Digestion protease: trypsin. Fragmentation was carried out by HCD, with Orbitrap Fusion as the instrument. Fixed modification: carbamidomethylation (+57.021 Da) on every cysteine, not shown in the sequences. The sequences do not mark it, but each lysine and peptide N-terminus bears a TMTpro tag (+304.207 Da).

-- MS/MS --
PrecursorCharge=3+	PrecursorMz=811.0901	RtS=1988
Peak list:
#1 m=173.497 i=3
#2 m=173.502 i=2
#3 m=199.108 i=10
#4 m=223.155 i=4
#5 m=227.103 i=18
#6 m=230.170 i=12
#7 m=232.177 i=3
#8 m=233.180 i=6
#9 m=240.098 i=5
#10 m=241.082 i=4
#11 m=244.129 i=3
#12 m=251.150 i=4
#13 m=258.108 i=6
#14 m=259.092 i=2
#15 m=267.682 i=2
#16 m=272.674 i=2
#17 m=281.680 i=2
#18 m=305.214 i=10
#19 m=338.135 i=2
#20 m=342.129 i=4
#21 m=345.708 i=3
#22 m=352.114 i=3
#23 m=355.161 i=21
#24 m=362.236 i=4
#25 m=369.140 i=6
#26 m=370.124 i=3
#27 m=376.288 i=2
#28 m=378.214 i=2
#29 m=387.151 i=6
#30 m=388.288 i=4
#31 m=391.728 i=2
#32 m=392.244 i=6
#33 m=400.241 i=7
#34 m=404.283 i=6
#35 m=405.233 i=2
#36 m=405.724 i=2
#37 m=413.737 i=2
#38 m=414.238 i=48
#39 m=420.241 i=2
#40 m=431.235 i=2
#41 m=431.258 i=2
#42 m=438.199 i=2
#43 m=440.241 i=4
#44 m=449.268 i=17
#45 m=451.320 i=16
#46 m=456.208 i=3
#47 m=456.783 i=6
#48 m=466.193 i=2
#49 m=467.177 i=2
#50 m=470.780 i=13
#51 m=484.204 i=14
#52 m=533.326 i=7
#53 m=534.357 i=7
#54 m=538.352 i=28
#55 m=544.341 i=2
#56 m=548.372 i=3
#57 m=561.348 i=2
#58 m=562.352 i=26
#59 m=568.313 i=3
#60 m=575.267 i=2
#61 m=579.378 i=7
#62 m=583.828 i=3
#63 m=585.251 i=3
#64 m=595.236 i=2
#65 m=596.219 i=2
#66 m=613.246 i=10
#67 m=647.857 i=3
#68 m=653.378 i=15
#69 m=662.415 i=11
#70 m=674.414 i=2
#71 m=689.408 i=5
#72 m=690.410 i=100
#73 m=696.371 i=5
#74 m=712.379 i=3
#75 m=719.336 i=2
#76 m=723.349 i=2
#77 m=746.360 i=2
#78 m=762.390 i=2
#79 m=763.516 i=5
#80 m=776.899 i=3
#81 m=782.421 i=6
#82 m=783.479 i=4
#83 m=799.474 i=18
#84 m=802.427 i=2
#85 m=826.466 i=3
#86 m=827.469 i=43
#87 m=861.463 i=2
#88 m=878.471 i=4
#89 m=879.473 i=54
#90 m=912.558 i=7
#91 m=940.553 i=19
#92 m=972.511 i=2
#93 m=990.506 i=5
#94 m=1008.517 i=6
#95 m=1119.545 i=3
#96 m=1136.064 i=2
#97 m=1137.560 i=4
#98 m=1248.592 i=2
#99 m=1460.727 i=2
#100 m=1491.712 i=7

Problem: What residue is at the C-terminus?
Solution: It is lysine (K).

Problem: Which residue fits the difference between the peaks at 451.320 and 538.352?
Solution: Observed difference: 87.032. Matching residue: serine (S). Residue mass: 87.032.

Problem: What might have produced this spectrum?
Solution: GSIQHLPEQEEPEDSK - confident, 99%

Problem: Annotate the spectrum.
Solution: 451.320 (y(1)); 538.352 (y(2)); 653.378 (y(3)); 782.421 (y(4)); 879.473 (y(5)); 440.241 (y(5)^2); 1008.517 (y(6)); 1137.560 (y(7)); 1491.712 (y(10)); 746.360 (y(10)^2); 362.236 (b(1)); 449.268 (b(2)); 562.352 (b(3)); 690.410 (b(4)); 827.469 (b(5)); 414.238 (b(5)^2); 940.553 (b(6)); 470.780 (b(6)^2); 583.828 (b(8)^2); 647.857 (b(9)^2); 712.379 (b(10)^2); 776.899 (b(11)^2); 861.463 (y(5)-H2O); 431.235 (y(5)-H2O^2); 990.506 (y(6)-H2O); 1119.545 (y(7)-H2O); 1248.592 (y(8)-NH3); 431.258 (b(2)-H2O); 544.341 (b(3)-H2O); 405.233 (b(5)-H2O^2); 405.724 (b(5)-NH3^2); 534.357 (a(3)); 662.415 (a(4)); 799.474 (a(5)); 912.558 (a(6)); 199.108 (int(PE-CO)); 223.155 (int(HL-CO)); 227.103 (int(PE)); 240.098 (int(EQ-H2O)); 241.082 (int(EE-H2O)); 251.150 (int(HL)); 258.108 (int(EQ)); 259.092 (int(EE)); 342.129 (int(PED)); 355.161 (int(PEQ)); 369.140 (int(EQE-H2O)); 387.151 (int(EQE)); 484.204 (int(PEQE)); 613.246 (int(PEQEE)); 305.214 (whole tag)

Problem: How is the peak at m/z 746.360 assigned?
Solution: The peak at m/z 746.360 is assigned to y(10)^2, which represents the last 10 residues (PEQEEPEDSK), charge 2+.

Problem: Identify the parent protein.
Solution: Fetuin-B (Fetub, Q9QX79), residues 302 to 317.

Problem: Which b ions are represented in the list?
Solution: b1, b2, b3, b4, b5, b6, b8, b9, b10 and b11.

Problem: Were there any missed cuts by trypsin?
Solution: None present.